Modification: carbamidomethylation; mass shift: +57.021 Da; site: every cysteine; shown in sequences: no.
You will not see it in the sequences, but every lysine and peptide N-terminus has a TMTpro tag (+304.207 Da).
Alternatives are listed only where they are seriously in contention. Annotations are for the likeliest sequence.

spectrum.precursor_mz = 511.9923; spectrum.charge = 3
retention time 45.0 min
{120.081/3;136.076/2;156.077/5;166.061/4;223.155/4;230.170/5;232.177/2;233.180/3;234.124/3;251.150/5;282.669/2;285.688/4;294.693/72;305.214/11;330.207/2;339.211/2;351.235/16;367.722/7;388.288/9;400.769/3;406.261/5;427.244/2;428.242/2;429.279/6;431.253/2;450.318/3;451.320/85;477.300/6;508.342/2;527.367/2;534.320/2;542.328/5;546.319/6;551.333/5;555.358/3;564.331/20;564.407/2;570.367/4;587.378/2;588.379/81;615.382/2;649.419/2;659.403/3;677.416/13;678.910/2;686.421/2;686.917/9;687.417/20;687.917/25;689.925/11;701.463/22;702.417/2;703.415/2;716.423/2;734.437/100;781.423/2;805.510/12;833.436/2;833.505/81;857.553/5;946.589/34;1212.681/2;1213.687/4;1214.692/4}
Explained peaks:
* 734.437 = b5
* 451.320 = y1
* 833.505 = b6
* 588.379 = y2
* 294.693 = y2(2+)
* 946.589 = b7
* 701.463 = y3
* 564.331 = b3
* 351.235 = y3(2+)
* 677.416 = b4
* 805.510 = a6
* 305.214 = tag ion
* 429.279 = y5(2+)
* 546.319 = b3-18
* 477.300 = b2
* 406.261 = b1
* 542.328 = b8(2+)
* 857.553 = y5
* 251.150 = internal IH
* 223.155 = internal IH-28
* 570.367 = y2-18
* 400.769 = y4(2+)
* 659.403 = b4-18
* 649.419 = a4
* 716.423 = b5-18
Potential peptides:
1. TASLGVIHK - almost certain
Modified residues: only the fixed ones
Precursor error: +1.0 ppm
Cleavages seen: 8 of 8
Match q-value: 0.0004
Protein match: 26S proteasome non-ATPase regulatory subunit 1 (Psmd1, Q3TXS7)
Protein positions: 405-413
Cleavage: one end was not made by the enzyme
Residues the ladder does not order: none

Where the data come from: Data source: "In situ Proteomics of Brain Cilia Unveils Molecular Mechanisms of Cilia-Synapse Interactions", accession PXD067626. Species sampled: Mus musculus. Recorded for this sample: extract: streptavidin-enriched biotinylated proteins; fraction: fraction 9. Digestion was done with trypsin. MS/MS fragmentation: HCD.